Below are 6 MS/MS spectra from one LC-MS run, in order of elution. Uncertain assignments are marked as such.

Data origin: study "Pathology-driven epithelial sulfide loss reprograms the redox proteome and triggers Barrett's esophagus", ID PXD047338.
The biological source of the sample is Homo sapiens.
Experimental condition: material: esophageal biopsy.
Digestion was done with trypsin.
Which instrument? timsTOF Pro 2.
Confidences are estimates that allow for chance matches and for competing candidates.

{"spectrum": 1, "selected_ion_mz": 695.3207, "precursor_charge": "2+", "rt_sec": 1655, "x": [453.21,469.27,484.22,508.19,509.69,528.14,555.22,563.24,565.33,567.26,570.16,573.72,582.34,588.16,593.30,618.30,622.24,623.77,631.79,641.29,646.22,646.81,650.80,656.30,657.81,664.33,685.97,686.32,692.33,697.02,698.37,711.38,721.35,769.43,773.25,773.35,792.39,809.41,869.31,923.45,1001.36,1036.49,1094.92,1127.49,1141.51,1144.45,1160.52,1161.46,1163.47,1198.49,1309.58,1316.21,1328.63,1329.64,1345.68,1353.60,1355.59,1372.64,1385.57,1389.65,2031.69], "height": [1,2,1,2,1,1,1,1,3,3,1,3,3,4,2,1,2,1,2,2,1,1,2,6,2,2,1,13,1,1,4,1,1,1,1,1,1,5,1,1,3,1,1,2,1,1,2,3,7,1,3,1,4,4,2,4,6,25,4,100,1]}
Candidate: LIQNLDANHDGR with an aluminium ion in place of three protons (+23.958 Da); the site is not settled
Estimated probability: 35%
Matched peaks:
469.27  b4
509.69  y9-NH3(2+)
565.33  b5-NH3
573.72  y10-NH3(2+)
686.32  precursor-H2O(2+)
721.35  b6
792.39  b7
1141.51  b10-NH3
1163.47  y10
1198.49  b11-NH3
1389.65  precursor

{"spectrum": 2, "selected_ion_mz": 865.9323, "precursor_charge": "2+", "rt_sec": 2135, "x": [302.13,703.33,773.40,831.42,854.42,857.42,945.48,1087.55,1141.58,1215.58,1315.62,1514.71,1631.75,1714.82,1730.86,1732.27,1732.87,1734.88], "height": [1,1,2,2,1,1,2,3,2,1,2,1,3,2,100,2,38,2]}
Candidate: VSDLTQAANKN(deam)NDALR
Estimated probability: 45%
Also possible: VSDLTQAANKNN(deam)DALR [40%]
Taxon: Homo sapiens
Matched peaks, assuming the first:
302.13  b3
703.33  y6
831.42  y7
857.42  precursor-NH3(2+)
945.48  y8
1087.55  y10
1215.58  y11
1730.86  precursor

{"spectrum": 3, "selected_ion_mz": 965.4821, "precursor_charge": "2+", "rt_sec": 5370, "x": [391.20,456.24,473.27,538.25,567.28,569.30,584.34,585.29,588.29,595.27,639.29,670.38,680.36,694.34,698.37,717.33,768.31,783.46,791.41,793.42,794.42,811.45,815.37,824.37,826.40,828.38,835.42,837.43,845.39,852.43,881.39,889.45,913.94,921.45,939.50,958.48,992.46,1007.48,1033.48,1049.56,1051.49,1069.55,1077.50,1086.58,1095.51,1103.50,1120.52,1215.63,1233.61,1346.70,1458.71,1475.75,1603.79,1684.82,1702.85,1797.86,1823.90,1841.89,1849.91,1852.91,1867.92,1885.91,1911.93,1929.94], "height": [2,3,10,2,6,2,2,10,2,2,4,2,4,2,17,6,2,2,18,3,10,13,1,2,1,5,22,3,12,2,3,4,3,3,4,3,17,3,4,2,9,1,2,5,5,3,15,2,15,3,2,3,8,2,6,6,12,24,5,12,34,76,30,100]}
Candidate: LATQSNEITIPVTFESR plus an aluminium ion in place of three protons (+23.958 Da), site not determined
Estimated probability: 35%
Matched peaks:
391.20  y3
538.25  y4
768.31  b7
835.42  y7
881.39  b8
1049.56  y9
1077.50  b10-H2O
1095.51  b10
1929.94  precursor

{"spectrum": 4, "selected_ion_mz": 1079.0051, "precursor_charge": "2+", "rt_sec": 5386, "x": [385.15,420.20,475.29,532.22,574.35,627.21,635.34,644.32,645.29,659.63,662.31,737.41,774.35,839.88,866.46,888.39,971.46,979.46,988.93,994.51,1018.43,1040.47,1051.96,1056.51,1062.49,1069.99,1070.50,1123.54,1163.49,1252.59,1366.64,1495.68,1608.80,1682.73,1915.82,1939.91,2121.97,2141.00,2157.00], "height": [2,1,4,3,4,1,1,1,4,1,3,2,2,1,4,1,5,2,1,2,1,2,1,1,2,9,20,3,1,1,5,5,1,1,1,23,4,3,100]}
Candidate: QAW(ox)FIENEEQEYVQTVK
Estimated probability: 70%
Matched peaks:
385.15  b3-NH3
475.29  y4
532.22  b4-NH3
574.35  y5
644.32  b5-H2O
645.29  b5-NH3
737.41  y6
774.35  b6-NH3
866.46  y7
888.39  b7-NH3
979.46  y15(2+)
994.51  y8
1069.99  precursor-H2O(2+)
1070.50  precursor-NH3(2+)
1163.49  b9
1252.59  y10
1366.64  y11
1495.68  y12
1682.73  b13
1939.91  y15-H2O
2157.00  precursor

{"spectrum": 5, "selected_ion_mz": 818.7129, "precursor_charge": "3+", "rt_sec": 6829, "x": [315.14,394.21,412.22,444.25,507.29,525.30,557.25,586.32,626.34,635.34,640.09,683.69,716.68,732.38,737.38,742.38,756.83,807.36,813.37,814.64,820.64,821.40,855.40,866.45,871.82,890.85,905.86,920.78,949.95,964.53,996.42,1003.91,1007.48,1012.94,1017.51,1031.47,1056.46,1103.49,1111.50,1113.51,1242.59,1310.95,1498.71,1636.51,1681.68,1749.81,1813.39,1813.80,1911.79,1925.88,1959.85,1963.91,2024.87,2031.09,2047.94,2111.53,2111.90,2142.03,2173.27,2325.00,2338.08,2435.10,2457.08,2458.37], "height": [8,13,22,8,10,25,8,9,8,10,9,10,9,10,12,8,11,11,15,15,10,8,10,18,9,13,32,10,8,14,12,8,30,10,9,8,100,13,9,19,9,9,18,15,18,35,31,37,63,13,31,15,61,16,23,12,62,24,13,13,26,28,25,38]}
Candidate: AGTLSITEFADM(ox)LSGNAGGFRS(ph)R
Estimated probability: 40%
Also possible: AGTLSITEFADM(ox)LS(ph)GNAGGFRSR [15%]
Matched peaks, assuming the first:
525.30  b6-H2O
732.38  y7-H3PO4
1007.48  y19-H3PO4(2+)
1012.94  y18(2+)
1056.46  y19(2+)
1813.80  y17-H3PO4
1911.79  y17
2024.87  y18
2111.90  y19

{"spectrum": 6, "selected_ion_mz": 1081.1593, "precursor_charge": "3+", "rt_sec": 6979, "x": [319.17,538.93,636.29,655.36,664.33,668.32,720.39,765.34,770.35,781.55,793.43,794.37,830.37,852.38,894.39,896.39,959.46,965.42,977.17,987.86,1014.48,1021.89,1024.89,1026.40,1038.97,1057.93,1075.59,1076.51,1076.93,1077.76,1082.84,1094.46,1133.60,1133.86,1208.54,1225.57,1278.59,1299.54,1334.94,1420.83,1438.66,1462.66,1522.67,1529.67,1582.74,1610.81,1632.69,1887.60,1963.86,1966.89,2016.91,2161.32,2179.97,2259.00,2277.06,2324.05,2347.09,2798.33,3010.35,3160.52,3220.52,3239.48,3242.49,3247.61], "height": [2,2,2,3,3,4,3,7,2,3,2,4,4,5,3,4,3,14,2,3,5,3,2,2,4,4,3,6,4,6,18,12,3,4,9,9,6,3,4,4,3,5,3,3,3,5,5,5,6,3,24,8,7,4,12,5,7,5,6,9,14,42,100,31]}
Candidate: KSDLFQDDLYPDTAGPEAALEAEEW(diox)VSGR
Estimated probability: 35%
Matched peaks:
319.17  y3
765.34  y6
852.38  y16(2+)
894.39  y7
965.42  y8
1094.46  y9
1208.54  b10-NH3
1225.57  b10
1278.59  y11
1963.86  b18
2016.91  y19
2179.97  y20
2259.00  b21-H2O
2277.06  b21
3010.35  b27